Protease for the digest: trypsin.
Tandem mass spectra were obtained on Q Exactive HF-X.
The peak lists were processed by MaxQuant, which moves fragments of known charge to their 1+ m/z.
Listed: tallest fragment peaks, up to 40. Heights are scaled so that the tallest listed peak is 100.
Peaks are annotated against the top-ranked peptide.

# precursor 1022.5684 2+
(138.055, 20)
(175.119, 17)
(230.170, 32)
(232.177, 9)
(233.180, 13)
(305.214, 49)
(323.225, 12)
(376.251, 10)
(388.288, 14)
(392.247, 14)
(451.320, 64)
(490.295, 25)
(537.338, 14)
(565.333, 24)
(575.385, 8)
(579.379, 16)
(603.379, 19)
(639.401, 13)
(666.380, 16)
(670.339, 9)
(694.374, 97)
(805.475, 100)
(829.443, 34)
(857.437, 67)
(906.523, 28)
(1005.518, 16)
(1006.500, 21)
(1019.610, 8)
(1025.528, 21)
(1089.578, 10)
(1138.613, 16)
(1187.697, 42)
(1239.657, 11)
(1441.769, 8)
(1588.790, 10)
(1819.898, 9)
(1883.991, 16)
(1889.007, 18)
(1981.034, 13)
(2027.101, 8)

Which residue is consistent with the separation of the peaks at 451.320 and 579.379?
With a residue mass of 128.059, glutamine (Q) matches the gap of 128.059.

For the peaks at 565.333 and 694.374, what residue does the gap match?
A residue mass of 129.043, that of glutamine (Q) with deamidation, matches the observed gap of 129.041.

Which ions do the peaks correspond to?
451.320 [y1], 579.379 [y2], 805.475 [y4], 906.523 [y5], 1019.610 [y6], 1187.697 [y8], 565.333 [b2], 694.374 [b3], 857.437 [b4], 1025.528 [b6], 1138.613 [b7], 1239.657 [b8], 537.338 [a2], 666.380 [a3], 829.443 [a4], 305.214 [tag ion]

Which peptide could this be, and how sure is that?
{"(tmtpro)-PYQ(deam)YPALTPEQK(tmtpro)": "high, 99%"}